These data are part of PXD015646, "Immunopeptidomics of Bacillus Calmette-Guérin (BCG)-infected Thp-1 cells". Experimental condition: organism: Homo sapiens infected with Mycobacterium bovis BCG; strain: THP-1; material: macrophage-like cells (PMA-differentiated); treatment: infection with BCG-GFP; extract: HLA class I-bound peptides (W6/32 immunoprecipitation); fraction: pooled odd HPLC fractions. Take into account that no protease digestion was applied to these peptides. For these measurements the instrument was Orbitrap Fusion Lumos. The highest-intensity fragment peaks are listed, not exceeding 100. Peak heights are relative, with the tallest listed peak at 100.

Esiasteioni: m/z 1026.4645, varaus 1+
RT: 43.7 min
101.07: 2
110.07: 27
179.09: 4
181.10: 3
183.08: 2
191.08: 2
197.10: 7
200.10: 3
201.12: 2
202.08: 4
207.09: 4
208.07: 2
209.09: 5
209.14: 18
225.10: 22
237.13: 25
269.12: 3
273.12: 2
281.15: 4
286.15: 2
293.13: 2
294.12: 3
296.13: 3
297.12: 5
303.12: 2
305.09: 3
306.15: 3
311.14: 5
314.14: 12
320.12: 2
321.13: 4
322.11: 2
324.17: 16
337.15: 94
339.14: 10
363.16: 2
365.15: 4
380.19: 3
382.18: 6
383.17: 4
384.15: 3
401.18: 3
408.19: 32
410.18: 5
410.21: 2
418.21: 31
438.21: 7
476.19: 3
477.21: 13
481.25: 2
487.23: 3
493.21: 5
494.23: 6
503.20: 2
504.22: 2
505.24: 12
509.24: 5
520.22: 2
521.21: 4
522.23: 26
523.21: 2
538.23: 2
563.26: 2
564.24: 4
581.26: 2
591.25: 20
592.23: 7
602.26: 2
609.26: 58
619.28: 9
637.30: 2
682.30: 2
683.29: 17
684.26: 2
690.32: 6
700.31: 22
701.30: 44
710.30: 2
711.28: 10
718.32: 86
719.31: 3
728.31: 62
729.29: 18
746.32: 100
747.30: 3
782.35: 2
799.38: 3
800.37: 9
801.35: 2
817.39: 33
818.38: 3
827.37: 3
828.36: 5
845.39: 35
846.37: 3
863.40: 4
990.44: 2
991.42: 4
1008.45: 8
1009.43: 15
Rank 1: [Gln->pyro-Glu]-QPQANSHVY [99%]
Modified residues: cyclisation to pyroglutamate on the N-terminus; Precursor mass error: +0.6 ppm; Intensity explained: 79%; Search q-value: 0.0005; Neutral mass: 1025.457 Da
Fragment ions:
| m/z | ion |
|---|---|
| 281.15 | y2 |
| 418.21 | y3 |
| 505.24 | y4 |
| 619.28 | y5 |
| 690.32 | y6 |
| 818.38 | y7 |
| 209.09 | b2 |
| 337.15 | b3 |
| 408.19 | b4 |
| 522.23 | b5 |
| 609.26 | b6 |
| 746.32 | b7 |
| 845.39 | b8 |
| 487.23 | y4-H2O |
| 602.26 | y5-NH3 |
| 800.37 | y7-H2O |
| 801.35 | y7-NH3 |
| 504.22 | b5-H2O |
| 591.25 | b6-H2O |
| 592.23 | b6-NH3 |
| 728.31 | b7-H2O |
| 729.29 | b7-NH3 |
| 827.37 | b8-H2O |
| 828.36 | b8-NH3 |
| 181.10 | a2 |
| 380.19 | a4 |
| 494.23 | a5 |
| 581.26 | a6 |
| 718.32 | a7 |
| 817.39 | a8 |
| 1008.45 | p-H2O |
| 1009.43 | p-NH3 |
| 197.10 | int SH-CO |
| 200.10 | int QA |
| 202.08 | int NS |
| 207.09 | int SH-H2O |
| 209.14 | int HV-CO |
| 225.10 | int SH |
| 237.13 | int HV |
| 273.12 | int ANS |
| 306.15 | int SHV-H2O |
| 314.14 | int QAN |
| 321.13 | int NSH-H2O |
| 324.17 | int SHV |
| 339.14 | int NSH |
| 401.18 | int QANS |
| 410.18 | int ANSH |
| 438.21 | int NSHV |
| 101.07 | imm(Q) |
| 110.07 | imm(H) |